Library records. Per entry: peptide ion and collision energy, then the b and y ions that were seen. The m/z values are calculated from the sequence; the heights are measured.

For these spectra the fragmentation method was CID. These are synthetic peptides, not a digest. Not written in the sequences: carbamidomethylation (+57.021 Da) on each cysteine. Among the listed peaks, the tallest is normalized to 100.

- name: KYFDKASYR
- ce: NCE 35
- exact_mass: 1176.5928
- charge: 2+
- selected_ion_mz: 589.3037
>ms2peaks
175.12|1 (y1)
292.17|5 (b2)
312.68|1 (y5(2+))
338.18|2 (y2)
370.19|2 (y6(2+))
377.20|1 (b6(2+))
425.21|8 (y3)
439.23|3 (b3)
443.72|9 (y7(2+))
496.25|21 (y4)
502.25|1 (b8(2+))
525.26|100 (y8(2+))
554.26|35 (b4)
624.35|57 (y5)
682.36|6 (b5)
739.37|19 (y6)
753.39|1 (b6)
840.43|1 (b7)
886.44|52 (y7)
1003.49|2 (b8)
1049.51|31 (y8)
$$$$

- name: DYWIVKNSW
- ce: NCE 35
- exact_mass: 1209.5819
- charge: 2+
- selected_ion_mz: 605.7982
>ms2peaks
205.10|16 (y1)
279.10|19 (b2)
292.13|9 (y2)
317.17|1 (y5(2+))
403.22|1 (b6(2+))
406.17|8 (y3)
460.24|1 (b7(2+))
465.18|76 (b3)
466.75|40 (y7(2+))
503.75|5 (b8(2+))
534.27|63 (y4)
548.28|2 (y8(2+))
578.26|68 (b4)
633.34|100 (y5)
677.33|52 (b5)
746.42|73 (y6)
805.42|6 (b6)
919.47|10 (b7)
932.50|45 (y7)
1006.50|53 (b8)
1095.56|1 (y8)
$$$$

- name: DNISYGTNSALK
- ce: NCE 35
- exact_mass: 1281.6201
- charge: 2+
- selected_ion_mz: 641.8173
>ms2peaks
230.08|26 (b2)
260.20|3 (y2)
317.18|1 (y6(2+))
331.23|2 (y3)
343.16|24 (b3)
418.27|5 (y4)
427.22|1 (y8(2+))
430.19|19 (b4)
470.74|1 (y9(2+))
532.31|7 (y5)
584.30|1 (y11(2+))
593.26|8 (b5)
633.36|47 (y6)
650.28|1 (b6)
690.38|73 (y7)
751.33|3 (b7)
853.44|48 (y8)
865.37|2 (b8)
940.47|100 (y9)
952.40|2 (b9)
1023.44|3 (b10)
1053.56|12 (y10)
1136.52|8 (b11)
1167.60|1 (y11)
$$$$

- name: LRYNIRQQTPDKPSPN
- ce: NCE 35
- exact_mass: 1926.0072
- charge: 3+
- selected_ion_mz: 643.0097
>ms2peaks
217.13|1 (b3(2+))
230.11|25 (y2)
270.19|2 (b2)
317.15|3 (y3)
330.70|1 (b5(2+))
377.69|2 (y7(2+))
408.75|8 (b6(2+))
414.20|7 (y4)
428.21|2 (y8(2+))
433.26|1 (b3)
472.77|3 (b7(2+))
492.24|1 (y9(2+))
536.80|11 (b8(2+))
542.29|9 (y5)
547.30|2 (b4)
556.27|2 (y10(2+))
587.33|23 (b9(2+))
634.32|10 (y11(2+))
635.85|2 (b10(2+))
657.32|3 (y6)
660.38|3 (b5)
690.87|1 (y12(2+))
693.37|100 (b11(2+))
747.89|2 (y13(2+))
754.37|11 (y7)
757.42|97 (b12(2+))
805.94|16 (b13(2+))
816.48|2 (b6)
829.42|13 (y14(2+))
849.46|16 (b14(2+))
855.42|3 (y8)
897.98|6 (b15(2+))
907.47|4 (y15(2+))
944.54|1 (b7)
983.48|1 (y9)
1072.60|1 (b8)
1111.54|1 (y10)
1267.64|1 (y11)
1270.70|1 (b10)
1385.73|1 (b11)
$$$$

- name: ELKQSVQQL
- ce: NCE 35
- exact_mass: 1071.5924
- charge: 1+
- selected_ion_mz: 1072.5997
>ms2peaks
371.23|7 (b3)
388.22|4 (y3)
487.29|2 (y4)
499.29|26 (b4)
574.32|10 (y5)
586.32|8 (b5)
685.39|55 (b6)
702.38|38 (y6)
813.45|67 (b7)
830.47|85 (y7)
941.51|100 (b8)
943.56|39 (y8)
$$$$

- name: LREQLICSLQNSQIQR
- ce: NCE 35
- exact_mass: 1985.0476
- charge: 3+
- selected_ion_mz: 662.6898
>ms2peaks
200.12|2 (b3(2+))
264.15|1 (b4(2+))
270.19|5 (b2)
303.18|21 (y2)
316.18|2 (y5(2+))
373.20|7 (y6(2+))
377.23|4 (b6(2+))
399.24|5 (b3)
416.26|33 (y3)
437.23|14 (y7(2+))
457.25|18 (b7(2+))
493.77|11 (y8(2+))
500.77|27 (b8(2+))
527.29|15 (b4)
537.29|14 (y9(2+))
544.32|28 (y4)
557.31|78 (b9(2+))
617.30|52 (y10(2+))
621.34|52 (b10(2+))
631.35|100 (y5)
640.38|80 (b5)
673.85|8 (y11(2+))
678.36|19 (b11(2+))
721.87|25 (b12(2+))
730.39|13 (y12(2+))
745.40|65 (y6)
753.46|46 (b6)
785.90|63 (b13(2+))
794.42|7 (y13(2+))
842.45|62 (b14(2+))
858.94|6 (y14(2+))
873.45|49 (y7)
906.48|56 (b15(2+))
913.49|39 (b7)
986.54|4 (y8)
1000.52|14 (b8)
1073.57|12 (y9)
1113.61|19 (b9)
1233.60|6 (y10)
1241.67|8 (b10)
1355.71|1 (b11)
$$$$